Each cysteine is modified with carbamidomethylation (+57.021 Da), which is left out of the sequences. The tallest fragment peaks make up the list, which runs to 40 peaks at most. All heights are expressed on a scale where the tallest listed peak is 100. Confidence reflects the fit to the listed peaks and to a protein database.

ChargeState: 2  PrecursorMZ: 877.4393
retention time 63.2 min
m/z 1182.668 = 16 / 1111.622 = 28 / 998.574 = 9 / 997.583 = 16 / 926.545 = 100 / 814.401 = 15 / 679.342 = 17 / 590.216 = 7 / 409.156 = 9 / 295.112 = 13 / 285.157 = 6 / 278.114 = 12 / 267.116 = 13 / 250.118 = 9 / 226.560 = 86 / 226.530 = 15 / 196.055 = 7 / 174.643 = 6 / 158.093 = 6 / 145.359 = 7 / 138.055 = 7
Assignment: MYNYANAPGLTAIQAR
How sure: 90%
Elemental formula: C77H120N22O23S
Precursor error: +1.3 ppm
Share of listed intensity explained: 55%
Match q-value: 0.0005
Precursor neutral mass: 1752.864 Da
Peptide ends: one end was not made by the enzyme
Marked peaks: y(1)-NH3 158.093, int YN-CO 250.118, a(2) 267.116, int YN 278.114, b(2) 295.112, b(3) 409.156, y(9) 926.545, y(10) 997.583, y(11) 1111.622, y(12) 1182.668

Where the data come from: The analysed material came from Fomitopsis pinicola. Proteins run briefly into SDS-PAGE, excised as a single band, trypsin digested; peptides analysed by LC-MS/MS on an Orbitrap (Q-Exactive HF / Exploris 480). Protease: trypsin. For these measurements the instrument was Orbitrap Exploris 480.